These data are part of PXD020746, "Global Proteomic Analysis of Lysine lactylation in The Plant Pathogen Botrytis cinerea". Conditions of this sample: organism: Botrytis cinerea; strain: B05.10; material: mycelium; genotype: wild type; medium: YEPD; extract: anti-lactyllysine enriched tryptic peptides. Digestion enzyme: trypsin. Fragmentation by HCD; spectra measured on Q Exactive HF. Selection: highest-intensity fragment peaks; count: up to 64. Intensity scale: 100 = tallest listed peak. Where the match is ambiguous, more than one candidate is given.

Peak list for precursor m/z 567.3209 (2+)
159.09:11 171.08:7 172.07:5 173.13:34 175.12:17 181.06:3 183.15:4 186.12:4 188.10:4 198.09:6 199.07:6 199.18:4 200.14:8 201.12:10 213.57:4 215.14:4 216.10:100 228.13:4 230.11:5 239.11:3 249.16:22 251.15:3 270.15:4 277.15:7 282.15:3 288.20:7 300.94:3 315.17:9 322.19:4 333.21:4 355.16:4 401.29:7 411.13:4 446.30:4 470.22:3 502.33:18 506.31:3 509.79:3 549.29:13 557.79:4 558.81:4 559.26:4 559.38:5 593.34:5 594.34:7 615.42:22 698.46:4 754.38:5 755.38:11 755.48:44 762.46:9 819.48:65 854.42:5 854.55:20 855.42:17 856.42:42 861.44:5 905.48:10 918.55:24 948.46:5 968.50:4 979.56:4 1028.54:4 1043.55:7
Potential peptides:
#1 TNVGM[Oxidation]LTILR: confident, 98%
PTMs: oxidation on M5; Intensity explained: 53%; Bond coverage: 8 of 9; Residues whose order the peaks leave open: T1-N2
Ion assignments: 175.12 y1, 288.20 y2, 401.29 y3, 502.33 y4, 615.42 y5, 762.46 y6, 819.48 y7, 918.55 y8, 216.10 b2, 315.17 b3, 698.46 y6-CH4SO, 755.48 y7-CH4SO, 854.55 y8-CH4SO, 198.09 b2-H2O, 199.07 b2-NH3, 355.16 b4-NH3, 188.10 a2, 215.14 LT internal